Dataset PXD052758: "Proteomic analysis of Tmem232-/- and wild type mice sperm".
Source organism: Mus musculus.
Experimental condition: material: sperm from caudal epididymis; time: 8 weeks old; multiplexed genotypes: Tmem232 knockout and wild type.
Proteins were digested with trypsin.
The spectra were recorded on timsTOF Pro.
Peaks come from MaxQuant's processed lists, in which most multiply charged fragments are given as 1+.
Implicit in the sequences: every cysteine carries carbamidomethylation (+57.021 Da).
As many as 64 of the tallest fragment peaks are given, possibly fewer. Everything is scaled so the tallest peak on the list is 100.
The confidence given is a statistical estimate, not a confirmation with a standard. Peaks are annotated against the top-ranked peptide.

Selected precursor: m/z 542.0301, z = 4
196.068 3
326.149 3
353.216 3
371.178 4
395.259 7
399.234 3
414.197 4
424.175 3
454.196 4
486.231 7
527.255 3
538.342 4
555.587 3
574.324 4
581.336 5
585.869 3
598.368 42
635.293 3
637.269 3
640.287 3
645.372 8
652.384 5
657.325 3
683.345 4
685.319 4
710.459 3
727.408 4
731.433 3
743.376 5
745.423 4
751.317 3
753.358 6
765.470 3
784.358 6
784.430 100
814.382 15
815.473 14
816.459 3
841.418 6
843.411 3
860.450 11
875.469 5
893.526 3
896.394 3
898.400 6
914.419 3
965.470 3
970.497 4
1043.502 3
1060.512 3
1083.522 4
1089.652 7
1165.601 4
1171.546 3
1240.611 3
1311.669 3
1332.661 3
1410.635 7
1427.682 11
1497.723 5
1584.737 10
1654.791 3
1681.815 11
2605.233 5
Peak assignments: 538.342 (y4); 652.384 (y5); 814.382 (b13++); 841.418 (y13++); 1497.723 (y11); 1681.815 (y13)
Suggested sequence: QILEALRYCHDNNIIHR (0.90)
Calculated monoisotopic mass: 2164.0960 Da | Matched intensity: 10% | Bonds covered: 4 of 16 | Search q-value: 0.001 | Protein's organism: Mus musculus | Observed mass: 2164.091 Da | Residues whose order the peaks leave open: Q1-E4, A5-L6, R7-N12, I14-R17